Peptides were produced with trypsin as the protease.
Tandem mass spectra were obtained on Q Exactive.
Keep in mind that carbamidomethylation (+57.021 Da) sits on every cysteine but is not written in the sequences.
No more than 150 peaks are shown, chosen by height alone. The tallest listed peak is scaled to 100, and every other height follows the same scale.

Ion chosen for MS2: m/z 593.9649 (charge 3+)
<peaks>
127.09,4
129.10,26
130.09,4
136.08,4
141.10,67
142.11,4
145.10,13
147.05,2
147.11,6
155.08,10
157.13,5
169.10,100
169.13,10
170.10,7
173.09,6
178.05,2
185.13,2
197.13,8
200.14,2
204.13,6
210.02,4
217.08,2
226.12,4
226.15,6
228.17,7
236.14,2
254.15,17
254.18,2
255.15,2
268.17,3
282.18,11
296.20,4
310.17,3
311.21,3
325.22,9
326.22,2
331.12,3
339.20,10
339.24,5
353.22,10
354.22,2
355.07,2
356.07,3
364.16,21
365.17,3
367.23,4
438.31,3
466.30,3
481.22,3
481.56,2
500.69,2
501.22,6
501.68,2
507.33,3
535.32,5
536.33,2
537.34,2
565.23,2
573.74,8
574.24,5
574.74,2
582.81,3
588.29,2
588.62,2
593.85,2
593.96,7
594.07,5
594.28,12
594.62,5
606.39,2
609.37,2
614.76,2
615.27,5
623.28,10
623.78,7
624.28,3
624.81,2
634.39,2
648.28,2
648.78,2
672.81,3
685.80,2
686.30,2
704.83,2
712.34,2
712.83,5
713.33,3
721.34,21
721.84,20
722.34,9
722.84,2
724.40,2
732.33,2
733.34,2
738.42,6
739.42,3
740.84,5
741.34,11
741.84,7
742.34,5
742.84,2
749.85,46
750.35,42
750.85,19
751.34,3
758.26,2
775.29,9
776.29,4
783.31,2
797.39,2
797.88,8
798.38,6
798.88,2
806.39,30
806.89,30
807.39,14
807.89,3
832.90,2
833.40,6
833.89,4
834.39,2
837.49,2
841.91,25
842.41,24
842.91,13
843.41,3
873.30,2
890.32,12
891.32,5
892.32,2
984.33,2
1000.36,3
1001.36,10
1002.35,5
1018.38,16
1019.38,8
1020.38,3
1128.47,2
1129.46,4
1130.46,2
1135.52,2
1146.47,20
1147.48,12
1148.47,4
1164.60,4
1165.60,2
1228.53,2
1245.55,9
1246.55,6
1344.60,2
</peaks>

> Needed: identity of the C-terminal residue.
K, lysine.

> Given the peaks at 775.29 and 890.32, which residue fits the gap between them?
The interval measures 115.03 and matches aspartate (D), residue mass 115.03.

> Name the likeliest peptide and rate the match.
PAIGPVVKQDCNHCGK - 90%

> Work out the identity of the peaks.
int. GP-CO (127.09), y(1)-H2O (129.10), y(1)-NH3 (130.09), a(2) (141.10), a(2) isotope (142.11), y(1) (147.11), int. GP (155.08), int. AI-CO (157.13), b(2) (169.10), int. PV-CO (169.13), b(2) isotope (170.10), int. AI (185.13), int. PV (197.13), y(2) (204.13), int. VK (228.17), int. GPV (254.15), a(3) (254.18), int. GPV isotope (255.15), int. IGP (268.17), b(3) (282.18), int. PVV (296.20), a(4) (311.21), b(4) (339.20), int. GPVV (353.22), int. GPVV isotope (354.22), y(3) (364.16), y(3) isotope (365.17), int. IGPV (367.23), y(8)-H2O++ (500.69), y(4) (501.22), a(6) (507.33), b(6) (535.32), b(6) isotope (536.33), y(9)-NH3++ (565.23), y(9)++ (573.74), y(9)++ isotope (574.24), y(9)++ 2nd isotope (574.74), parent-NH3+++ (588.29), parent-NH3+++ isotope (588.62), parent+++ (593.96), a(7) (606.39), y(10)-NH3++ (614.76), y(5) (615.27), y(10)++ (623.28), y(10)++ isotope (623.78), y(10)++ 2nd isotope (624.28), b(7) (634.39), y(11)++ (672.81), y(12)-H2O++ (712.34), y(12)-NH3++ (712.83), y(12)-NH3++ isotope (713.33), y(12)++ (721.34), y(12)++ isotope (721.84), y(12)++ 2nd isotope (722.34), y(12)++ 3rd isotope (722.84), y(13)-H2O++ (740.84), y(13)-NH3++ (741.34), y(13)-NH3++ isotope (741.84), y(13)-NH3++ 2nd isotope (742.34), y(13)-NH3++ 3rd isotope (742.84), y(13)++ (749.85), y(13)++ isotope (750.35), y(13)++ 2nd isotope (750.85), y(13)++ 3rd isotope (751.34), y(6)-NH3 (758.26), y(6) (775.29), y(6) isotope (776.29), y(14)-H2O++ (797.39), y(14)-NH3++ (797.88), y(14)-NH3++ isotope (798.38), y(14)-NH3++ 2nd isotope (798.88), y(14)++ (806.39), y(14)++ isotope (806.89), y(14)++ 2nd isotope (807.39), y(14)++ 3rd isotope (807.89), y(15)-H2O++ (832.90), y(15)-NH3++ (833.40), y(15)-NH3++ isotope (833.89), y(15)-NH3++ 2nd isotope (834.39), y(15)++ (841.91), y(15)++ isotope (842.41), y(15)++ 2nd isotope (842.91), y(15)++ 3rd isotope (843.41), y(7)-NH3 (873.30), y(7) (890.32), y(7) isotope (891.32), y(7) 2nd isotope (892.32), y(8)-H2O (1000.36), y(8)-NH3 (1001.36), y(8)-NH3 isotope (1002.35), y(8) (1018.38), y(8) isotope (1019.38), y(8) 2nd isotope (1020.38), y(9)-H2O (1128.47), y(9)-NH3 (1129.46), y(9)-NH3 isotope (1130.46), y(9) (1146.47), y(9) isotope (1147.48), y(9) 2nd isotope (1148.47), y(10)-NH3 (1228.53), y(10) (1245.55), y(10) isotope (1246.55), y(11) (1344.60)

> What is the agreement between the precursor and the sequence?
The m/z calculates to 593.9591, so the error is +9.7 ppm.

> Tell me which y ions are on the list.
y1, y2, y3, y4, y5, y6, y7, y8, y9, y10, y11, y12, y13, y14 and y15.

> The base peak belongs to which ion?
m/z 169.10 is assigned as b(2), that is, the first 2 residues (PA), charge 1+.